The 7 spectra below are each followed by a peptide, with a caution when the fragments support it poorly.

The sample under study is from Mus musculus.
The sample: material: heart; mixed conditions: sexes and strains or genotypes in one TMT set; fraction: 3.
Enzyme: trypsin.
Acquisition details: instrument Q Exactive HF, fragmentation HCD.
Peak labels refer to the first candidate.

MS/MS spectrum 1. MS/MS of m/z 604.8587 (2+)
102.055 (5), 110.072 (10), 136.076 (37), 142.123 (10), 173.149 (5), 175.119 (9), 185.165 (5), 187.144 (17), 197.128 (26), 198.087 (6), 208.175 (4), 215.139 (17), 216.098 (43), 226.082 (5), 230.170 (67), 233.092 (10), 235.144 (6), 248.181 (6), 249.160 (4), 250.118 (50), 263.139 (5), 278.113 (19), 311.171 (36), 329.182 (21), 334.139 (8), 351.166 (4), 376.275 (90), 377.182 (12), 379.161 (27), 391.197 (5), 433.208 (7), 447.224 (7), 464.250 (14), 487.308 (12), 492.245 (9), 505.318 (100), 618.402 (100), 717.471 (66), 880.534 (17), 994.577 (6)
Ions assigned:
376.275 → y1+ +K[+229.1629]
505.318 → y2+ +E
618.402 → y3+ +I
717.471 → y4+ +V
880.534 → y5+ +Y
994.577 → y6+ +N
215.139 → b2+ +IT
329.182 → b3+ +N
492.245 → b4+ +Y
487.308 → y2-H2O+
197.128 → b2-H2O+
311.171 → b3-H2O+
187.144 → a2+
464.250 → a4+
198.087 → TN-H2O internal
216.098 → TN internal
235.144 → YV-CO internal
250.118 → NY-CO internal
263.139 → YV internal
278.113 → NY internal
377.182 → NYV internal
379.161 → TNY internal
102.055 → Imm-E
136.076 → Imm-Y
230.170 → intact tag
Candidate peptides:
1) ITNYVIEK[+229.1629]	50%
2) ITNYVLEK[+229.1629]	50%
I/L variants: identical fragment masses.
Measured neutral mass: 1207.703 Da

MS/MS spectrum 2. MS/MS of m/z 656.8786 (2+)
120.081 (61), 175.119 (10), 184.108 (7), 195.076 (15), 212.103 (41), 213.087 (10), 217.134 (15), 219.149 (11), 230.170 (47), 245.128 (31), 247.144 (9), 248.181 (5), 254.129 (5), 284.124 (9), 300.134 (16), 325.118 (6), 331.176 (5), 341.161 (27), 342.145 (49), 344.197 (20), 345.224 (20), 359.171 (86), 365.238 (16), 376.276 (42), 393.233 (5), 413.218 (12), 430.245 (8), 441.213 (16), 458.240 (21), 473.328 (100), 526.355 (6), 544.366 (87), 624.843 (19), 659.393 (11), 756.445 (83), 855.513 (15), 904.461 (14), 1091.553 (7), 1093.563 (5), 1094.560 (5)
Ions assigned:
376.276 → y1+ +K[+229.1629]
473.328 → y2+ +P
544.366 → y3+ +A
659.393 → y4+ +D
756.445 → y5+ +P
855.513 → y6+ +V
212.103 → b2+ +NP
359.171 → b3+ +F
458.240 → b4+ +V
526.355 → y3-H2O+
195.076 → b2-NH3+
341.161 → b3-H2O+
342.145 → b3-NH3+
441.213 → b4-NH3+
184.108 → a2+
331.176 → a3+
430.245 → a4+
213.087 → PD internal
217.134 → PF-CO internal
219.149 → FV-CO internal
245.128 → PF internal
247.144 → FV internal
284.124 → PDA internal
344.197 → PFV internal
120.081 → Imm-F
230.170 → intact tag
Candidate peptides:
1) NPFVVPDAPK[+229.1629]	99%
Modifications: a TMT 6/10/11-plex tag on K10 | Explained intensity: 85% | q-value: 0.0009 | Measured neutral mass: 1311.743 Da

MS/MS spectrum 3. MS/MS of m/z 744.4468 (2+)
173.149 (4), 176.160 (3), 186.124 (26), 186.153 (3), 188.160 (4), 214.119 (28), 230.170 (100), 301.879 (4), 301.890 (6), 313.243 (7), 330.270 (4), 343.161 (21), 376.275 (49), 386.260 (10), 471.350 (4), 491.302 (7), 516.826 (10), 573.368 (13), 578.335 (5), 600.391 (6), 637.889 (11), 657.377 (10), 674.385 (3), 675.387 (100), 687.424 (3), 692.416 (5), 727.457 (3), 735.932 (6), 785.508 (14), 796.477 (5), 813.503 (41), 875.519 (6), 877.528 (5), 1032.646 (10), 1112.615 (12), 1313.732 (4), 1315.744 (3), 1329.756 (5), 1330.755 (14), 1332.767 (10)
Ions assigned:
376.275 → y1+ +K[+229.1629]
491.302 → y2+ +D
578.335 → y3+ +S
675.387 → y4+ +P
1032.646 → y5+ +K[+229.1629]
516.826 → y5++
573.368 → y6++ +I
637.889 → y7++ +E
687.424 → y8++ +V
214.119 → b2+ +NV
343.161 → b3+ +E
813.503 → b5+ +IK[+229.1629]
1112.615 → b8+ +PSD
657.377 → y4-H2O+
796.477 → b5-NH3+
186.124 → a2+
785.508 → a5+
735.932 → parent-NH3++
471.350 → IK[+229.1629] internal
600.391 → EIK[+229.1629] internal
230.170 → intact tag
Candidate peptides:
1) NVEIK[+229.1629]PSDK[+229.1629]	99%
Modifications: a TMT 6/10/11-plex tag on K5 and a TMT 6/10/11-plex tag on K9 | Explained intensity: 82% | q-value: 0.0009 | Measured neutral mass: 1486.879 Da

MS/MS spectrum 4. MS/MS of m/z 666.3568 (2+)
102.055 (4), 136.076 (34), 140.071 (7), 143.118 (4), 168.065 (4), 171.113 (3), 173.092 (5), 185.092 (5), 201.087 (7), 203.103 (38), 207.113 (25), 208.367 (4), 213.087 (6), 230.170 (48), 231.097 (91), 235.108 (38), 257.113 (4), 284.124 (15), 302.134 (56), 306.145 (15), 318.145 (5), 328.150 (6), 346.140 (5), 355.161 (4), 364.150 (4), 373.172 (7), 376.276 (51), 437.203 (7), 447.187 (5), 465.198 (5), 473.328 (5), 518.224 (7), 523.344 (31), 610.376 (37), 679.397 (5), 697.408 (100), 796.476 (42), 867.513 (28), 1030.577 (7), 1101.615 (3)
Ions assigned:
376.276 → y1+ +K[+229.1629]
523.344 → y2+ +F
610.376 → y3+ +S
697.408 → y4+ +S
796.476 → y5+ +V
867.513 → y6+ +A
1030.577 → y7+ +Y
1101.615 → y8+ +A
231.097 → b2+ +TE
302.134 → b3+ +A
465.198 → b4+ +Y
679.397 → y4-H2O+
213.087 → b2-H2O+
284.124 → b3-H2O+
447.187 → b4-H2O+
518.224 → b5-H2O+
203.103 → a2+
437.203 → a4+
143.118 → AV-CO internal
171.113 → AV internal
173.092 → EA-CO internal
201.087 → EA internal
207.113 → AY-CO internal
235.108 → AY internal
306.145 → AYA internal
346.140 → EAY-H2O internal
364.150 → EAY internal
102.055 → Imm-E
136.076 → Imm-Y
230.170 → intact tag
Candidate peptides:
1) TEAYAVSSFK[+229.1629]	99%
Modifications: a TMT 6/10/11-plex tag on K10 | Explained intensity: 93% | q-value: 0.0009 | Measured neutral mass: 1330.699 Da

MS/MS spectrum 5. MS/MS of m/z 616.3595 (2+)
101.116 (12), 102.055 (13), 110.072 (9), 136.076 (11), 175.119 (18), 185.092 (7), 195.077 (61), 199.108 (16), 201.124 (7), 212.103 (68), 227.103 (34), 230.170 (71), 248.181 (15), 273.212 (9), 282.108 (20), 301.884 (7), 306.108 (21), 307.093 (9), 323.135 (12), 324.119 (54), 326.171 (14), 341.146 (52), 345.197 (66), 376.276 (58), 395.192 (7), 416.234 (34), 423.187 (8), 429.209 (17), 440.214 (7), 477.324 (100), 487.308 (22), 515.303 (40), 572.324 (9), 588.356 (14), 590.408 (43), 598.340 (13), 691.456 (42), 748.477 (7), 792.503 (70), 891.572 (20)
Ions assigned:
376.276 → y1+ +K[+229.1629]
477.324 → y2+ +T
590.408 → y3+ +I
691.456 → y4+ +T
792.503 → y5+ +T
891.572 → y6+ +V
212.103 → b2+ +NP
341.146 → b3+ +E
440.214 → b4+ +V
195.077 → b2-NH3+
323.135 → b3-H2O+
324.119 → b3-NH3+
423.187 → b4-NH3+
199.108 → PE-CO internal
201.124 → VT internal
227.103 → PE internal
326.171 → PEV internal
102.055 → Imm-E
230.170 → intact tag
Candidate peptides:
1) NPEVTTITK[+229.1629]	99%
Modifications: a TMT 6/10/11-plex tag on K9 | Explained intensity: 67% | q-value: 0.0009 | Measured neutral mass: 1230.704 Da

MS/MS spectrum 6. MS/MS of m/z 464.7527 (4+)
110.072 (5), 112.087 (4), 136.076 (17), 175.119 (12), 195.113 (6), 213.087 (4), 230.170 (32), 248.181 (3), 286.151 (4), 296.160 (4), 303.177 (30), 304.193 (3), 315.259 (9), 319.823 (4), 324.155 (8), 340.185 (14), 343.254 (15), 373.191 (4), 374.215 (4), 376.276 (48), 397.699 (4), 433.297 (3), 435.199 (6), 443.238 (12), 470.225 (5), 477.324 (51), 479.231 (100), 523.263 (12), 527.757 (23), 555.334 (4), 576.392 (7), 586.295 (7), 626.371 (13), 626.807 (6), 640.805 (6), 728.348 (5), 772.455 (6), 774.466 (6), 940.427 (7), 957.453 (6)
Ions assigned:
376.276 → y1+ +K[+229.1629]
477.324 → y2+ +T
576.392 → y3+ +V
435.199 → b3+ +YDR
373.191 → b6++ +PGR
957.453 → b8+ +PD
479.231 → b8++
319.823 → b8+++
527.757 → b9++ +P
640.805 → b11++ +PE
728.348 → b6-NH3+
940.427 → b8-NH3+
470.225 → b8-H2O++
195.113 → PP internal
213.087 → PD internal
324.155 → PPE internal
523.263 → PGRPD internal
112.087 → Imm-R-NH3
136.076 → Imm-Y
230.170 → intact tag
Candidate peptides:
1) YDRPGRPDPPEVTK[+229.1629]	99%
Modifications: a TMT 6/10/11-plex tag on K14 | Explained intensity: 68% | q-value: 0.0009 | Measured neutral mass: 1854.982 Da

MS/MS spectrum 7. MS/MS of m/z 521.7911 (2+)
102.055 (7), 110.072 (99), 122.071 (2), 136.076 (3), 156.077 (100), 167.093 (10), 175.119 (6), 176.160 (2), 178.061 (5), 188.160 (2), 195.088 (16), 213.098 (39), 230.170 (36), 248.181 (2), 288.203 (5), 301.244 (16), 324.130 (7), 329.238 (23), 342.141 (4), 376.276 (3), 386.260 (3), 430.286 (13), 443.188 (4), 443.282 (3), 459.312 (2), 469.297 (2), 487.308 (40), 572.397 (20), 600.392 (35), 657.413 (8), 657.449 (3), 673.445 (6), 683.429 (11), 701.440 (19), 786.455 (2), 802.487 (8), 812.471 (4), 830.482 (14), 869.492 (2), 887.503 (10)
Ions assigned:
156.077 → y1+ +H
213.098 → y2+ +G
342.141 → y3+ +E
443.188 → y4+ +T
329.238 → b1+ +[+229.1629]-V
430.286 → b2+ +T
487.308 → b3+ +G
600.392 → b4+ +L
701.440 → b5+ +T
830.482 → b6+ +E
887.503 → b7+ +G
195.088 → y2-H2O+
324.130 → y3-H2O+
469.297 → b3-H2O+
683.429 → b5-H2O+
812.471 → b6-H2O+
869.492 → b7-H2O+
301.244 → a1+
459.312 → a3+
572.397 → a4+
673.445 → a5+
802.487 → a6+
102.055 → Imm-E
110.072 → Imm-H
230.170 → intact tag
Candidate peptides:
1) [+229.1629]-VTGLTEGH	99%
Modifications: a TMT 6/10/11-plex tag on the N-terminus | Explained intensity: 90% | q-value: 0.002 | Measured neutral mass: 1041.568 Da